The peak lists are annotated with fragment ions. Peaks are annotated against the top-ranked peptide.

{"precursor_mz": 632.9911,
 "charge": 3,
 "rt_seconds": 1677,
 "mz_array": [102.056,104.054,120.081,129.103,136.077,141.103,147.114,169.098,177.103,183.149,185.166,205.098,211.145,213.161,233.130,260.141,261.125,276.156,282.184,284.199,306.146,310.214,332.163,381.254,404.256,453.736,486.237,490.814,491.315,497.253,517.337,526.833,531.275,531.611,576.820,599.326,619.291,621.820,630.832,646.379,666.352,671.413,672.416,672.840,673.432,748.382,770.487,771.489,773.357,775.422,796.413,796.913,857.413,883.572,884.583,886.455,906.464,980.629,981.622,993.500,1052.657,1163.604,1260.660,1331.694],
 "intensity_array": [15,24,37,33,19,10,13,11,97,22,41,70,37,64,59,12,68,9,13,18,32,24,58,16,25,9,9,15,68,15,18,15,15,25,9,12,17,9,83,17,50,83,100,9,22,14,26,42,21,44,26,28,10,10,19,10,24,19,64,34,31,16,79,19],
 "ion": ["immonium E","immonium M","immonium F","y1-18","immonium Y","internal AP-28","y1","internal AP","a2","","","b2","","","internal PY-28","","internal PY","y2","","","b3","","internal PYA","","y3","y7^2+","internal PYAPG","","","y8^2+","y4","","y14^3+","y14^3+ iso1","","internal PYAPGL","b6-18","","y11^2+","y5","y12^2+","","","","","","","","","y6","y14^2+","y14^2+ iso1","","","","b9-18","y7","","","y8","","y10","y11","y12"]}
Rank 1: GFTPYAPGLSMEEIKEK
Match probability: 0.99
Other possibilities: none found
Modified residues: none
Monoisotopic mass: 1895.9339 Da
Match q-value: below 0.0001
Source protein: Histidinol-phosphate aminotransferase (hisC, A0A4P6HH18)
Residues: 13-29
Measured neutral mass: 1895.951 Da
Order not shown by the fragments: G1-F2, P4-Y5, G8-L9
Likely also present: LVAPIVPAVASVK/2 at m/z 632.41, with b2 213.161, b3 284.199, b4 381.254, y7 671.413, y8 770.487, y9 883.572

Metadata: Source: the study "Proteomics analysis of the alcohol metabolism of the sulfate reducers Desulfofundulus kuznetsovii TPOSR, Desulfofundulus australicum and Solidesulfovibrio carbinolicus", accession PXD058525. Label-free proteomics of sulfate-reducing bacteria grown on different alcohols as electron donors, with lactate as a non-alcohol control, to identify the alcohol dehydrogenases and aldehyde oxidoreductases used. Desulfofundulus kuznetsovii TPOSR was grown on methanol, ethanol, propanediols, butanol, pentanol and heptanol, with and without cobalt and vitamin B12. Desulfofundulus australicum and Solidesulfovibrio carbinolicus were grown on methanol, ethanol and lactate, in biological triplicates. Conditions of this sample: material: cells; genotype: wild type; treatment: electron donor: ethanol; dose: 20 mM; medium: sulfate basal medium with cobalt and vitamin B12; time: mid-exponential phase. The proteins were cleaved with trypsin. MS2 spectra: HCD, acquired on Orbitrap Exploris 480.